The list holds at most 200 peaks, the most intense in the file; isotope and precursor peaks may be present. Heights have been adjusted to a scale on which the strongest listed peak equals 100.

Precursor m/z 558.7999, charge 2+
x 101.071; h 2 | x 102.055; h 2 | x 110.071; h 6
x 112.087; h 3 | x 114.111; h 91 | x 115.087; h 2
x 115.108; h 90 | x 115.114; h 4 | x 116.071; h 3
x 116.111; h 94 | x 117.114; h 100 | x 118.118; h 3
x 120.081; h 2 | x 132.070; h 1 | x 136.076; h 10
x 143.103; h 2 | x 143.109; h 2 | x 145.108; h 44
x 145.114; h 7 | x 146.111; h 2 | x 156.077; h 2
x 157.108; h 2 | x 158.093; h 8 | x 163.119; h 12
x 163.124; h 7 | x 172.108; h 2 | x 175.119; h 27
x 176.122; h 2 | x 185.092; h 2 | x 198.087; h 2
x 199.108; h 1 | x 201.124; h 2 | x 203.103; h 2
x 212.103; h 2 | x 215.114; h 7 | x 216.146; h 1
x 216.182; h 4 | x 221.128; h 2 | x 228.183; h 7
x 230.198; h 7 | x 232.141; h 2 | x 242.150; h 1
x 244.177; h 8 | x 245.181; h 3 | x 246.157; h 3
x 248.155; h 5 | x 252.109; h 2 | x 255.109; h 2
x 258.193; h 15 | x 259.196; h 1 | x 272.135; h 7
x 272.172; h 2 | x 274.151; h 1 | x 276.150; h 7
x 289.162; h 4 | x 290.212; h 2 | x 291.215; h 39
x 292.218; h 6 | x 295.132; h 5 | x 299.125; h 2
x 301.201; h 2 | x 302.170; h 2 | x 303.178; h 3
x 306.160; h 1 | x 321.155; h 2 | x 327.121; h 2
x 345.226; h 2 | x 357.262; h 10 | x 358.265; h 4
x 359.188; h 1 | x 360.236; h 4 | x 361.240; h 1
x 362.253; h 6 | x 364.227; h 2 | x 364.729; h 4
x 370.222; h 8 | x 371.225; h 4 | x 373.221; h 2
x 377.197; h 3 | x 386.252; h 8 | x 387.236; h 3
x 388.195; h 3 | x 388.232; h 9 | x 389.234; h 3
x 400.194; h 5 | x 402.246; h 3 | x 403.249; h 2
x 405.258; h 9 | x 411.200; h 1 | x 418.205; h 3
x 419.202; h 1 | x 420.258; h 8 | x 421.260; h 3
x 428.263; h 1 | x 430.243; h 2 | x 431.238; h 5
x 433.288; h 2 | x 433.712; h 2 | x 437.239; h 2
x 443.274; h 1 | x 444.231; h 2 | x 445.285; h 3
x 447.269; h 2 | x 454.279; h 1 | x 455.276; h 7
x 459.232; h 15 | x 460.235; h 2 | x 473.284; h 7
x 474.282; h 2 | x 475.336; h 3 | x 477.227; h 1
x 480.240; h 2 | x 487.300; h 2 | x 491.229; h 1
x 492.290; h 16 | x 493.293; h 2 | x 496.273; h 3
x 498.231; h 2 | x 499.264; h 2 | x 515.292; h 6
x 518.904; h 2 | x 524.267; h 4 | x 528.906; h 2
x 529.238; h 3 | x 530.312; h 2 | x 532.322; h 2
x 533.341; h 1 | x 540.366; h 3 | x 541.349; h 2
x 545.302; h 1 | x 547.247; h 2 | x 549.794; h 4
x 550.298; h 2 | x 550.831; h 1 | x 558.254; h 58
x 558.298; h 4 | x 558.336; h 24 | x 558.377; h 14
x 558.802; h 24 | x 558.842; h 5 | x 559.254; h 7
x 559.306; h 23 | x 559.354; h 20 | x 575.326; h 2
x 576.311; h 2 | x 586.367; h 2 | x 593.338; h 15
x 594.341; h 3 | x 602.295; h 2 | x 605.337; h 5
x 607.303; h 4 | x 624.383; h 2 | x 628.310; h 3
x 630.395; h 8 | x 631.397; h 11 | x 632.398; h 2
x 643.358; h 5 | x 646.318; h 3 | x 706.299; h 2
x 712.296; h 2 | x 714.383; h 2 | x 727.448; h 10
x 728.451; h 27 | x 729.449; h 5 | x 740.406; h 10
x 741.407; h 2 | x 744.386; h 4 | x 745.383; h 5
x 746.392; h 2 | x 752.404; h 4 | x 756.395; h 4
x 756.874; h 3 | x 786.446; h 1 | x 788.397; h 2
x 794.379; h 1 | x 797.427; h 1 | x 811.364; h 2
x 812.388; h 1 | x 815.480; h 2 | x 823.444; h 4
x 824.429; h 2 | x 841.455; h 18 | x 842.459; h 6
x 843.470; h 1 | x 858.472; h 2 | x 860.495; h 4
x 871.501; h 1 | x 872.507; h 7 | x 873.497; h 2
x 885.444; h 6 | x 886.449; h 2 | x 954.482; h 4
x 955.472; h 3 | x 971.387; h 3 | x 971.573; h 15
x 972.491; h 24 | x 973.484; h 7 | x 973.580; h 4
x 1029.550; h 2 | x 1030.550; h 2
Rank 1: [iTRAQ4plex]-MTFTSNK[iTRAQ4plex], probability 0.99
PTMs: an iTRAQ 4-plex tag on the N-terminus and an iTRAQ 4-plex tag on K7
Molecular formula: C43[13C]6H81N11[15N]2O14S
Monoisotopic mass: 1115.5889 Da
Share of listed intensity explained: 48%
Backbone bonds with an ion: 6 of 6
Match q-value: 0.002
From protein: Cytosolic acyl coenzyme A thioester hydrolase (Acot7, Q91V12)
Location: 297-303
Taxon: Mus musculus
Measured neutral mass: 1115.585 Da
Assignments: 291.215 = y1 +K[iTRAQ4plex] | 405.258 = y2 +N | 492.290 = y3 +S | 593.338 = y4 +T | 740.406 = y5 +F | 841.455 = y6 +T | 276.150 = b1 +[iTRAQ4plex]-M | 377.197 = b2 +T | 524.267 = b3 +F | 388.232 = y2-NH3 | 474.282 = y3-H2O | 575.326 = y4-H2O | 576.311 = y4-NH3 | 823.444 = y6-H2O | 824.429 = y6-NH3 | 359.188 = b2-H2O | 607.303 = b4-H2O | 248.155 = a1 | 496.273 = a3 | 549.794 = precursor-H2O++ | 558.802 = precursor++ | 120.081 = F immonium | 145.108 = whole tag | 114.111 = reporter | 115.108 = reporter | 115.114 = reporter | 116.111 = reporter | 117.114 = reporter | 118.118 = reporter isotope | 146.111 = whole tag isotope | 292.218 = y1 isotope | 389.234 = y2-NH3 isotope | 493.293 = y3 isotope | 550.298 = precursor-H2O++ isotope | 559.306 = precursor++ isotope | 594.341 = y4 isotope | 741.407 = y5 isotope | 842.459 = y6 isotope | 843.470 = y6 2nd isotope

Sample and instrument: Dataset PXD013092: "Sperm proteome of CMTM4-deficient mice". Sample: Mus musculus. Cleaved with trypsin. Run on Q Exactive.